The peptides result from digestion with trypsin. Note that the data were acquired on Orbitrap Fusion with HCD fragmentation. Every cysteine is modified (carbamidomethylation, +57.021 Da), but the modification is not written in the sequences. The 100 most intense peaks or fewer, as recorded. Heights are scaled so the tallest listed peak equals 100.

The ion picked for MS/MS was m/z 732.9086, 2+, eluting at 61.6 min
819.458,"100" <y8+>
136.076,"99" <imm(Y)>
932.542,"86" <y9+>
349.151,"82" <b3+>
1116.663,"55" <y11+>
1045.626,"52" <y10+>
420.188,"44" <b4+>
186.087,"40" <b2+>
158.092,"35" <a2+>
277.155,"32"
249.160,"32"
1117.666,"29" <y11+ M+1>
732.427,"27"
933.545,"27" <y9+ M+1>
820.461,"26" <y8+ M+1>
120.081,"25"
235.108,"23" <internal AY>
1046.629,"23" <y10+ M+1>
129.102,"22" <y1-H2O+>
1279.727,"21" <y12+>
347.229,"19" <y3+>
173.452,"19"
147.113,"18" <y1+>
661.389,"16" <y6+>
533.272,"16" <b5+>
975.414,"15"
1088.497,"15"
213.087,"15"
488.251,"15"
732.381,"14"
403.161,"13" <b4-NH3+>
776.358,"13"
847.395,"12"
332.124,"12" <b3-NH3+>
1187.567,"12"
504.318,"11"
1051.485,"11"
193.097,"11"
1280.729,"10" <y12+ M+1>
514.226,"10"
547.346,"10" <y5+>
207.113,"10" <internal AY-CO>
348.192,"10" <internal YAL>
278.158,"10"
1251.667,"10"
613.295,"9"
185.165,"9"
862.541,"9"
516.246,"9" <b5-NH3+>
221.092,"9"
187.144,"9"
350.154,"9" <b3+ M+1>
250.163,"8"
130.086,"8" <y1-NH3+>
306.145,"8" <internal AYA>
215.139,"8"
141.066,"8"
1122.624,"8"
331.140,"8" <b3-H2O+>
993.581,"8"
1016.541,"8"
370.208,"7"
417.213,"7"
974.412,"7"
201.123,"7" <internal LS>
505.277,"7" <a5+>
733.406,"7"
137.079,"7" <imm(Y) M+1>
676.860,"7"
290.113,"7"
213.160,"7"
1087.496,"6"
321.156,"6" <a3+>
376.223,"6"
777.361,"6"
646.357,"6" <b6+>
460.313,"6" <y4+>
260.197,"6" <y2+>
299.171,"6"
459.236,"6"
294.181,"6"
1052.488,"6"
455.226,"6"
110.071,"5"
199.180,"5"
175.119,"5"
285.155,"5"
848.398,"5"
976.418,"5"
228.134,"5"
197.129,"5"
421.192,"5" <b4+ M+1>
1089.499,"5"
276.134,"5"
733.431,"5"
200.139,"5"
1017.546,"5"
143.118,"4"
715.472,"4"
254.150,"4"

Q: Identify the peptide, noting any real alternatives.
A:
1) NAYALLSANSLSLK (0.99)

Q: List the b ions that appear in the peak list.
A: b2, b3, b4, b5 and b6.